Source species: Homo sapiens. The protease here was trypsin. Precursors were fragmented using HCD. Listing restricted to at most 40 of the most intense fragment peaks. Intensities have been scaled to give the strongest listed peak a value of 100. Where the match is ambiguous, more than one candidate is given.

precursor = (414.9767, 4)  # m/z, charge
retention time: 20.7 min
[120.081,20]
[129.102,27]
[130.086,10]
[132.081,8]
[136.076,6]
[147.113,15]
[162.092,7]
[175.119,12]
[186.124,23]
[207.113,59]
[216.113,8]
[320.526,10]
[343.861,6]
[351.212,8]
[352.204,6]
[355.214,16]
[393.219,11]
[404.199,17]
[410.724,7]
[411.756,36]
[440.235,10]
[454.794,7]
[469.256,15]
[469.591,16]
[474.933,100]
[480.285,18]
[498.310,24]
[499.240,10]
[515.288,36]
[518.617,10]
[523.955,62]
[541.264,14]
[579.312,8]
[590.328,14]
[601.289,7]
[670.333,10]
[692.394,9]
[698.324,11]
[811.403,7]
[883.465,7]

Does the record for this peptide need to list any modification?
The answer is no.

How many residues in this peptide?
13 residues.

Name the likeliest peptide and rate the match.
SFSRGYHLIRHQR, very high, 99%

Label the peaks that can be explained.
m/z 120.081: imm(F)
m/z 136.076: imm(Y)
m/z 175.119: y_1
m/z 207.113: a_2
m/z 320.526: y_7^3
m/z 355.214: y_5^2
m/z 393.219: y_12^4
m/z 411.756: y_6^2
m/z 440.235: y_3
m/z 474.933: y_11^3
m/z 480.285: y_7^2
m/z 523.955: y_12^3
m/z 579.312: y_4-17
m/z 590.328: y_9^2
m/z 670.333: a_6
m/z 692.394: y_5-17
m/z 698.324: b_6